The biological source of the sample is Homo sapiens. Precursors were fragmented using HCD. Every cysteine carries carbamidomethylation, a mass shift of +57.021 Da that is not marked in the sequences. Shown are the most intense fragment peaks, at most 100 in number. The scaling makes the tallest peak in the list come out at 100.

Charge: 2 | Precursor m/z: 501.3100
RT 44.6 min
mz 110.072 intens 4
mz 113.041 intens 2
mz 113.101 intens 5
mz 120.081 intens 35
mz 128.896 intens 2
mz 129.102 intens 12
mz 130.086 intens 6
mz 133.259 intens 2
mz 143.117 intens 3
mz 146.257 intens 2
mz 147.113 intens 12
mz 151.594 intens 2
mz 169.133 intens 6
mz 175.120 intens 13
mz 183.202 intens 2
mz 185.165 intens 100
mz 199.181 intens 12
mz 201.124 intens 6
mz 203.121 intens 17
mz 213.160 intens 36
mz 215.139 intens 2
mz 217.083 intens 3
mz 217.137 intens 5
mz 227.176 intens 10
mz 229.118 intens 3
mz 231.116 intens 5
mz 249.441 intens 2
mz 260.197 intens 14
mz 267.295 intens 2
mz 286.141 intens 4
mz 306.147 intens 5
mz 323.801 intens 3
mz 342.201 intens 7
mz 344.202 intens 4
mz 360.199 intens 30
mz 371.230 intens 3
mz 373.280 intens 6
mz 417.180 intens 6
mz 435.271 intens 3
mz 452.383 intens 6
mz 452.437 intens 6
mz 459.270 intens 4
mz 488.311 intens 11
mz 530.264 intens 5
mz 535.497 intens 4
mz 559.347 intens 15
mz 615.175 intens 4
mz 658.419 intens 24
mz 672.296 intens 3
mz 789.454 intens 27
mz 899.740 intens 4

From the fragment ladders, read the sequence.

Precursor m/z 501.3100, charge 2+, neutral mass 1000.605 Da.

With water plus a proton (19.018) as the starting point, the y ladder from the C-terminus reads:
y1 147.113: +128.095 = K
y2 260.197: +113.084 = L/I
y3 373.280: +113.083 = L/I
y4 488.311: +115.031 = D
y5 559.347: +71.036 = A
y6 658.419: +99.072 = V
y7 789.454: +131.035 = M
From the end of the y ladder to the whole peptide (MH+): 212.16 = perhaps L/I + V (order unknown)

b series from the N-terminal end, starting value H+ (1.007):
b2 213.160: +212.153 = perhaps L/I + V (order unknown)
b3 344.202: +131.042 = M

That gives <212.153>MVADLLK; these steps do not settle the rest. Mass does not tell L from I, so L stands for either.

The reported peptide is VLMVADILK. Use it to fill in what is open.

VL weighs 212.152, for the gap of 212.153.
Whole peptide: calculated 1000.599 Da, measured 1000.605.

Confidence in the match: fairly high
Identified fragments: y1-H2O at 129.10 | y1-NH3 at 130.09 | y1 at 147.11 | a2 at 185.17 | int. IL-CO at 199.18 | int. DI-CO at 201.12 | int. MV-CO at 203.12 | b2 at 213.16 | int. IL at 227.18 | int. DI at 229.12 | int. MV at 231.12 | y2 at 260.20 | int. VAD at 286.14 | int. DIL at 342.20 | b3 at 344.20 | y3 at 373.28 | int. MVAD at 417.18 | y4 at 488.31 | y5 at 559.35 | y6 at 658.42 | y7 at 789.45